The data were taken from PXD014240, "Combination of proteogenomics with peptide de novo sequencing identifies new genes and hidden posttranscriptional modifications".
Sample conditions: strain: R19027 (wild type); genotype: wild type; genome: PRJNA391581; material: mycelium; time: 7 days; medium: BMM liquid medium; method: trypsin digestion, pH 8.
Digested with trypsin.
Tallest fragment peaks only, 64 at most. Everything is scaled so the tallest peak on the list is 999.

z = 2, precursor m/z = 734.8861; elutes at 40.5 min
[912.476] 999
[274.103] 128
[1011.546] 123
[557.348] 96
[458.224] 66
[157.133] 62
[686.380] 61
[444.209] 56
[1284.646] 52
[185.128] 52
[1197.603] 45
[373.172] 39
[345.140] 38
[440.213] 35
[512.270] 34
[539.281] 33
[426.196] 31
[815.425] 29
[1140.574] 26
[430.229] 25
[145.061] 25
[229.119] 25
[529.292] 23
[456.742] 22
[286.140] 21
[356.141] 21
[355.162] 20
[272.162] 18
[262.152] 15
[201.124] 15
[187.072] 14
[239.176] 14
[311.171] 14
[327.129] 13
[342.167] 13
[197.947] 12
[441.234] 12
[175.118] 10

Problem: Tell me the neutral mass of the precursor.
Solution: 1467.758 Da, which is the difference m/z − 1.00728 multiplied by 2.

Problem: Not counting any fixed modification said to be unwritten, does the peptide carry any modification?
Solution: No modification to report.

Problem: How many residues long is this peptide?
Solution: 14 residues long.

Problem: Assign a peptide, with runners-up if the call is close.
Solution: ALSGEVPEEPVVSR
Estimated probability: 99%

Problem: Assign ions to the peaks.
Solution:
- SG internal, 145.061
- a2, 157.133
- y1, 175.118
- b2, 185.128
- GE internal, 187.072
- LS internal, 201.124
- EV internal, 229.119
- y2, 262.152
- b3, 272.162
- SGE internal, 274.103
- GEV internal, 286.140
- b4-H2O, 311.171
- PEE internal, 356.141
- SGEV internal, 373.172
- a5, 430.229
- b5-H2O, 440.213
- y8²⁺, 456.742
- b5, 458.224
- b6-H2O, 539.281
- y5, 557.348
- y6, 686.380
- y7, 815.425
- y8, 912.476
- y9, 1011.546
- y10, 1140.574
- y11, 1197.603
- y12, 1284.646

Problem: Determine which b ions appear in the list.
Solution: b2, b3 and b5.

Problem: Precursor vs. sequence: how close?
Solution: With a calculated m/z of 734.8857, the error comes to +0.5 ppm.

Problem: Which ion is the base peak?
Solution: The m/z 912.476 peak is y8, meaning the last 8 residues (PEEPVVSR), charge 1+.